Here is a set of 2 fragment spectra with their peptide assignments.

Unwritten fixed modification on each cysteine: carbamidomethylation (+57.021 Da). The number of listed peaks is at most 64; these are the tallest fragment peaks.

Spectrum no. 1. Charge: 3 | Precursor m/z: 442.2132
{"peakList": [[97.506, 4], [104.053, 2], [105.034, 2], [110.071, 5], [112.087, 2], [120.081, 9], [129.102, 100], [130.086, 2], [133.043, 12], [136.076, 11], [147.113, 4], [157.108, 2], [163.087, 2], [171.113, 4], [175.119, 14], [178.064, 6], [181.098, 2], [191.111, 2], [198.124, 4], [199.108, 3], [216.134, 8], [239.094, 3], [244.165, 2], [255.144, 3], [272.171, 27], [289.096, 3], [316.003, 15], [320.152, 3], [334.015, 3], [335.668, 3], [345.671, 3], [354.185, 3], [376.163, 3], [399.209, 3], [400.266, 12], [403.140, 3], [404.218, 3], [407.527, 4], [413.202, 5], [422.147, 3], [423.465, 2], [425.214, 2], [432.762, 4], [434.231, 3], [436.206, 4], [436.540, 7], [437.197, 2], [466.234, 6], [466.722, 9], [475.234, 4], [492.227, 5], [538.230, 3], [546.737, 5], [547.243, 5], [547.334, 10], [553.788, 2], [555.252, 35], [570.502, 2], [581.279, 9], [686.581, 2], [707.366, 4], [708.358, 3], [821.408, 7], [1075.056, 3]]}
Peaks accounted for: 175.119 = y1 | 272.171 = y2 | 400.266 = y3 | 547.334 = y4 | 707.366 = y5 | 354.185 = y5(2+) | 821.408 = y6 | 475.234 = y7(2+) | 555.252 = y8(2+) | 413.202 = y9(3+) | 216.134 = b2 | 376.163 = b3 | 157.108 = y1-H2O | 255.144 = y2-NH3 | 345.671 = y5-NH3(2+) | 466.722 = y7-NH3(2+) | 546.737 = y8-NH3(2+) | 198.124 = b2-H2O | 199.108 = b2-NH3 | 436.206 = p-H2O(3+) | 436.540 = p-NH3(3+) | 403.140 = internal CQN | 422.147 = internal NCF | 112.087 = imm(R-NH3) | 120.081 = imm(F) | 133.043 = imm(C(cam)) | 547.243 = y8-NH3(2+) isotope | 708.358 = y5 isotope
Candidate peptides:
1. SKCQNCFKPR | 0.99
PTMs: only the fixed ones
Backbone bonds with an ion: 9 of 9

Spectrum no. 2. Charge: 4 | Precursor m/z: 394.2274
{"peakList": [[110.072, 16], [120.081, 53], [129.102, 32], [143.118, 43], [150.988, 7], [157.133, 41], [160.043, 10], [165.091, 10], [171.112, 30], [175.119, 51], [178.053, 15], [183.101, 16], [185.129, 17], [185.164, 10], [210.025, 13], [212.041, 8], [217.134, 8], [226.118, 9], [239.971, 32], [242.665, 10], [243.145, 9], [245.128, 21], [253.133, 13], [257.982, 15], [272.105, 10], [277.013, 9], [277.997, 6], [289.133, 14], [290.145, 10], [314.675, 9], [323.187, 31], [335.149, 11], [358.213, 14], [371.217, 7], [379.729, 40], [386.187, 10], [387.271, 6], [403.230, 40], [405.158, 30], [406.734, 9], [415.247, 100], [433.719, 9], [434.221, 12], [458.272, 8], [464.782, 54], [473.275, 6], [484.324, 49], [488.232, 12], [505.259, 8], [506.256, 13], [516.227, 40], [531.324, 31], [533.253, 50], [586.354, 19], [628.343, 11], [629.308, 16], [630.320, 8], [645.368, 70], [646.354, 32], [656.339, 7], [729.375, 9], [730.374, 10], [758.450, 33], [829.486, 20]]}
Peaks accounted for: 175.119 = y1 | 290.145 = y2 | 403.230 = y3 | 531.324 = y4 | 645.368 = y5 | 323.187 = y5(2+) | 758.450 = y6 | 379.729 = y6(2+) | 829.486 = y7 | 415.247 = y7(2+) | 464.782 = y8(2+) | 289.133 = b2 | 386.187 = b3 | 533.253 = b4 | 371.217 = y6-NH3(2+) | 406.734 = y7-NH3(2+) | 272.105 = b2-NH3 | 516.227 = b4-NH3 | 629.308 = b5-NH3 | 505.259 = a4 | 143.118 = internal VA-CO | 157.133 = internal AL-CO | 171.112 = internal VA | 185.129 = internal AL | 217.134 = internal PF-CO | 243.145 = internal NK | 245.128 = internal PF | 358.213 = internal PFI | 405.158 = internal CPF | 120.081 = imm(F) | 630.320 = b5-NH3 isotope
Candidate peptides:
1. KCPFIVALNKIDR | 0.99
PTMs: only the fixed ones
Backbone bonds with an ion: 11 of 12

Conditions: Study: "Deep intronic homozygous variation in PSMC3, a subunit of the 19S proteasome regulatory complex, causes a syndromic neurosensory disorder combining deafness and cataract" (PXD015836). Sample organism: Homo sapiens. The study identifies a deep intronic homozygous PSMC3 variant causing a syndrome of congenital deafness and early-onset cataract, and examines its effect on proteasome composition. PSMC3 and its interacting partners were immunoprecipitated from skin fibroblasts of the patient (affinity triplicates) and of three control individuals. The immunoprecipitates were compared by spectral counting, with antibody-free bead controls included. Anti-PSMC3 co-immunoprecipitation with protein G microbeads from fibroblast lysates (1.1 mg), methanol precipitation, reduction-alkylation, trypsin digestion, nanoLC C18 160-min gradient, Q Exactive Plus positive mode DDA.